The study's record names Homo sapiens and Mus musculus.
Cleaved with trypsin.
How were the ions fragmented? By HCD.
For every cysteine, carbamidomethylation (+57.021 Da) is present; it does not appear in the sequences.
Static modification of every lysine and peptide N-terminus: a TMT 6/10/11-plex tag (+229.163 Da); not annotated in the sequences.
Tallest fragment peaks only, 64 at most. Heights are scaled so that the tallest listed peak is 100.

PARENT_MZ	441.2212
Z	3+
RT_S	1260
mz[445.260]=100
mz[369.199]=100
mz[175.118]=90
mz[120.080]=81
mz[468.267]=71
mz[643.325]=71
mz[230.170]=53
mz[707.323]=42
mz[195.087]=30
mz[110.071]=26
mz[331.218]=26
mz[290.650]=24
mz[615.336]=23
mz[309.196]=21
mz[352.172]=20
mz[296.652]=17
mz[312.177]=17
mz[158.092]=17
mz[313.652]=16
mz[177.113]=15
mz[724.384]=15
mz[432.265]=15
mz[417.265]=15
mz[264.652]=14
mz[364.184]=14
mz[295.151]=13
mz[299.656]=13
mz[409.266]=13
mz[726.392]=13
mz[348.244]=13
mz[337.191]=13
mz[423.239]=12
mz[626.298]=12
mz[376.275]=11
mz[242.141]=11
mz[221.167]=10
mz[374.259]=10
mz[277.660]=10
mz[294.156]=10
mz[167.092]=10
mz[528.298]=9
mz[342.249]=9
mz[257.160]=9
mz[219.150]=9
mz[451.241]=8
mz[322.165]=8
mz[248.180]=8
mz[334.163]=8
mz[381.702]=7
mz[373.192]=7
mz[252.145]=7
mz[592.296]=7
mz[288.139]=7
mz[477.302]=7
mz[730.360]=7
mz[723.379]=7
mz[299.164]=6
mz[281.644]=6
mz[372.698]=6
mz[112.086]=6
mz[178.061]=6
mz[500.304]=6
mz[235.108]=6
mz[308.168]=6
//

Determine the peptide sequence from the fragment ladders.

The precursor appears at m/z 441.2212 with charge 3+; its neutral mass is 1320.642 Da.

Stepping through the y ions from the C-terminus, beginning from water plus a proton (19.018):
y1 175.118: +156.100 = R
y2 312.177: +137.059 = H
y3 369.199: +57.022 = G
y4 468.267: +99.068 = V
y5 615.336: +147.069 = F
y6 730.360: +115.024 = D
How far from the last y ion to MH+? 591.29 = a gap, not read here

b series (read from the N-terminus; start 1.007, a proton):
b1 331.218: +330.211 = T with the terminal +229.16
b2 445.260: +114.042 = N
b3 592.296: +147.036 = M(+15.99)
b4 707.323: +115.027 = D

TNM[+15.9949]DFVGHR, calculated mass 1320.645 Da, is the peptide that was matched.

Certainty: 99%
Interpreted peaks: {"110.07": "imm(H)", "112.09": "imm(R-NH3)", "120.08": "imm(F)", "158.09": "y1-NH3", "167.09": "internal GH-CO", "175.12": "y1", "195.09": "internal GH", "230.17": "cleaved tag", "294.16": "internal VGH", "295.15": "y2-NH3", "299.66": "y5-NH3++", "308.17": "y5++", "312.18": "y2", "331.22": "b1", "352.17": "y3-NH3", "369.20": "y3", "417.27": "a2", "445.26": "b2", "451.24": "y4-NH3", "468.27": "y4", "528.30": "b3-CH4SO", "592.30": "b3", "615.34": "y5", "643.33": "b4-CH4SO", "707.32": "b4", "730.36": "y6"}